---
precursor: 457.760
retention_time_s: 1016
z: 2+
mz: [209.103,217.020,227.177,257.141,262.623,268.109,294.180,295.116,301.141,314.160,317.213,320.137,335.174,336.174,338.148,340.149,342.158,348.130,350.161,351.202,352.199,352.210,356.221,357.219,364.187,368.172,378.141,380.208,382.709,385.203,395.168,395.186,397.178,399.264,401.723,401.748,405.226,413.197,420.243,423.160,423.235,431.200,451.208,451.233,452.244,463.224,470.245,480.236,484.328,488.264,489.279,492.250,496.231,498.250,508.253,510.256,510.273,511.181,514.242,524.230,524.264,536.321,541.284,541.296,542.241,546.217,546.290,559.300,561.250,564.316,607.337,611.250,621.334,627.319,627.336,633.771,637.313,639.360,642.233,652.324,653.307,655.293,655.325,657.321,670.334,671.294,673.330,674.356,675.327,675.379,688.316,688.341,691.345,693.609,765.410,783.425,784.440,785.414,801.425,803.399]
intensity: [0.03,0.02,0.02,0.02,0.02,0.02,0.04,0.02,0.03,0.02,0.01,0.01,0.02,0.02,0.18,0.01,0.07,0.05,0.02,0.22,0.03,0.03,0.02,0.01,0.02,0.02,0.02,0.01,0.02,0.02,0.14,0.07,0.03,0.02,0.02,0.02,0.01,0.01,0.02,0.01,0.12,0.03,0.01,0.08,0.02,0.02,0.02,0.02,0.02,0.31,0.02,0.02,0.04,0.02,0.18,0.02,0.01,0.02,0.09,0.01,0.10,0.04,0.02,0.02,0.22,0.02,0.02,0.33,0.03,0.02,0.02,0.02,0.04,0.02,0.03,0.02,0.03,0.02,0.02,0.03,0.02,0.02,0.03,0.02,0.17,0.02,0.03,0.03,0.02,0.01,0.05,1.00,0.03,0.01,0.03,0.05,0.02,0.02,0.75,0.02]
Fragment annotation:
294.180	y2 +FK
351.202	y3 +G
488.264	y4 +H
559.300	y5 +A
688.341	y6 +E
801.425	y7 +L
227.177	b2 +IL
356.221	b3 +E
564.316	b5 +AH
621.334	b6 +G
670.334	y6-H2O
783.425	y7-H2O
536.321	a5
209.103	AH internal
320.137	EAH-H2O internal
338.148	EAH internal
342.158	HGF internal
395.168	EAHG internal
413.197	AHGF internal
451.233	LEAH internal
Rank 1: ILEAHGFK
Est. probability: 0.99
Modified residues: none | Elemental formula: C43H67N11O11 | Calculated mass: 913.5022 Da | Backbone bonds with an ion: 6 of 7 | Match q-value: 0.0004 | Precursor neutral mass: 913.505 Da | Residues whose order the peaks leave open: F7-K8

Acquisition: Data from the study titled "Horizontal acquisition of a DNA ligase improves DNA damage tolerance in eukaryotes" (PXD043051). Sample from Adineta vaga. Sample conditions: material: whole animal soluble protein extract. Proteolysis: trypsin. Instrument = timsTOF Pro.